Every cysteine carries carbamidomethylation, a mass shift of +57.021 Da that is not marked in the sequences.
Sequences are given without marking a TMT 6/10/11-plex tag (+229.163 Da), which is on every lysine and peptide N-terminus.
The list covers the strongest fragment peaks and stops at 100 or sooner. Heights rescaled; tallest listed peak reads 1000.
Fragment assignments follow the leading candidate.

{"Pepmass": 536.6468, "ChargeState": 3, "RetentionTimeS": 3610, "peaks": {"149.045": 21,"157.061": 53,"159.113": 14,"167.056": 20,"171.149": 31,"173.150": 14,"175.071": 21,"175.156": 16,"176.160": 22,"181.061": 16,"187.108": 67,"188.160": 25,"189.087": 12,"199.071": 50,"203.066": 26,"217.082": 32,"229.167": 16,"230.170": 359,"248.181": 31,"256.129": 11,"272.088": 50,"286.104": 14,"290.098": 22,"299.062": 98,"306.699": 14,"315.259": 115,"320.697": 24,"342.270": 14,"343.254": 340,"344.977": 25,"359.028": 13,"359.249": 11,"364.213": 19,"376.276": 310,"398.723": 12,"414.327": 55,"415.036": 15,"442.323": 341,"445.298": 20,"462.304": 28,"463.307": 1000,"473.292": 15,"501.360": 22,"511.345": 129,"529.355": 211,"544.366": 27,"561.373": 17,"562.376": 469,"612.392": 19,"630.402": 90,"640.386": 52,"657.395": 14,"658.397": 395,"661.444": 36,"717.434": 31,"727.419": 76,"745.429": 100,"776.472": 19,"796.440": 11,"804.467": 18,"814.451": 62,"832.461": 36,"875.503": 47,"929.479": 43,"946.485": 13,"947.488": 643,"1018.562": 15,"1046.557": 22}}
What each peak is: {"y2": 463.307, "b7": 947.488, "y3": 562.376, "b4": 658.397, "tag ion": 230.170, "b2": 442.323, "b1": 343.254, "y1": 376.276, "b3": 529.355, "b3-H2O": 511.345, "a1": 315.259, "b5": 745.429, "a4": 630.402, "b5-H2O": 727.419, "internal VS": 187.108, "b6-H2O": 814.451, "a2": 414.327, "internal SS-H2O": 157.061, "b4-H2O": 640.386, "internal SSD-H2O": 272.088, "internal SE-H2O": 199.071, "b7-H2O": 929.479, "b6": 832.461, "y4": 661.444, "internal SE": 217.082, "a5": 717.434, "y3-H2O": 544.366, "internal SD": 203.066, "b8": 1046.557, "a3": 501.360, "internal SSD": 290.098, "internal SS": 175.071, "y2-H2O": 445.298, "y5": 776.472, "precursor²⁺": 804.467, "a8": 1018.562, "internal VS-CO": 159.113, "internal SE-CO": 189.087, "y1-NH3": 359.249}
Best hit: LVSESSDVVSK
Chance of being right: 99%
Calculated monoisotopic mass: 1606.9183 Da; Error: +0.1 ppm; Bond coverage: 10 of 10; Source protein: Keratin, type II cytoskeletal 8 (Krt8, P11679); Species: Mus musculus; Residues the ladder does not order: none

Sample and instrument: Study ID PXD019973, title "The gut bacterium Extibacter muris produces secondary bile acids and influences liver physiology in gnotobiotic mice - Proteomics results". The sample was sourced from Mus musculus. Recorded for this sample: material: liver. Digestion protease: trypsin. The instrument was Q Exactive HF.